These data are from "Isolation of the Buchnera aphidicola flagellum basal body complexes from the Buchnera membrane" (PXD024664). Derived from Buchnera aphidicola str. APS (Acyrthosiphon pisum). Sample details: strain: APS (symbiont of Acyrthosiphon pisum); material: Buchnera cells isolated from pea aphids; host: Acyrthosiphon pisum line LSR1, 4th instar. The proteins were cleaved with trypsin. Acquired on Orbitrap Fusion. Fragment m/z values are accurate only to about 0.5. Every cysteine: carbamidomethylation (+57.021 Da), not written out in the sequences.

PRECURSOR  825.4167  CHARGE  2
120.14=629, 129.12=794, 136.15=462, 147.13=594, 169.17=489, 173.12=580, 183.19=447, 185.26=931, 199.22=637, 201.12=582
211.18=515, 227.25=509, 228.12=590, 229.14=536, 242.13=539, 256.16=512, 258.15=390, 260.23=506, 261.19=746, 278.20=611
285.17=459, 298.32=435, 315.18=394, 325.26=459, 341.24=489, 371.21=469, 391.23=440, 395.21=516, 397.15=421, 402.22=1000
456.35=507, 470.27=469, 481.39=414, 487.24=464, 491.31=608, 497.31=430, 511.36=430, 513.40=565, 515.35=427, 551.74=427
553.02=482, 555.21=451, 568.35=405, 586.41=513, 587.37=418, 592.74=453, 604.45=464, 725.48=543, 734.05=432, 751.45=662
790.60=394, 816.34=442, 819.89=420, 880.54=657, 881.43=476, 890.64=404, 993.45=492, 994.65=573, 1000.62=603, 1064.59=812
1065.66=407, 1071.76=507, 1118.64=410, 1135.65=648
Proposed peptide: GSDAALAALEM[+15.9949]INVMK (confidence 0.99)
PTMs: oxidation on M11
Precursor error: +1.5 ppm
Backbone bonds with an ion: 10 of 15
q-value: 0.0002
Source protein: 6,7-dimethyl-8-ribityllumazine synthase (ribH, Q9ZNM0)
Residues: 137-152
Observed mass: 1648.819 Da
Labelled peaks: 402.22 b5, 1064.59 y9, 129.12 y1-H2O, 751.45 y6, 880.54 y7, 1135.65 y10, 278.20 y2, 491.31 y4, 147.13 y1, 242.13 b3-H2O, 586.41 b7 or y5-H2O, 260.23 b3 or y2-H2O, 993.45 y8, 881.43 y7 13C, 604.45 y5, 816.34 precursor-H2O++, 497.31 b6-H2O or y8++, 515.35 b6, 1065.66 y9 13C, 568.35 b7-H2O or y10++